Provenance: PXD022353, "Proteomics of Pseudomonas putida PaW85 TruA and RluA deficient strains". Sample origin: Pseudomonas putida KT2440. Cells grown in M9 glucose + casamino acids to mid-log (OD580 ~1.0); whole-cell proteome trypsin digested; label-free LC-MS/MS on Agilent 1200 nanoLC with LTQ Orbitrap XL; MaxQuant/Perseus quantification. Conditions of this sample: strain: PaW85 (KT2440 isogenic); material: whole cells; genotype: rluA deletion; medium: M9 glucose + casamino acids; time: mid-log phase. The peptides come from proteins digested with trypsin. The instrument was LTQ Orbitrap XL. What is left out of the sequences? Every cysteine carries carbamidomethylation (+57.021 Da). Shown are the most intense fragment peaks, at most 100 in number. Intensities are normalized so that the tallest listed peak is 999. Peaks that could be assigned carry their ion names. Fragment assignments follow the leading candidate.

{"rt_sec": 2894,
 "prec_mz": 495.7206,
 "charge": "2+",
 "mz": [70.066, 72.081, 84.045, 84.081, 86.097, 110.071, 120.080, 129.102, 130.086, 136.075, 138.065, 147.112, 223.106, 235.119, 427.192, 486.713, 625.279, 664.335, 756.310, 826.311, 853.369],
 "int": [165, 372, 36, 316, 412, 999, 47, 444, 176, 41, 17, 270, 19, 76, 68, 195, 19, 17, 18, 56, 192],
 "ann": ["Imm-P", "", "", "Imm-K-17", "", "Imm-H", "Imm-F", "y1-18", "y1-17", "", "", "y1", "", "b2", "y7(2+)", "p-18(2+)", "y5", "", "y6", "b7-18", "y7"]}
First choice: HPMTDFDK
Probability correct: 99%
Calculated monoisotopic mass: 989.4277 Da
Matched intensity: 77%
Protein's organism: Pseudomonas putida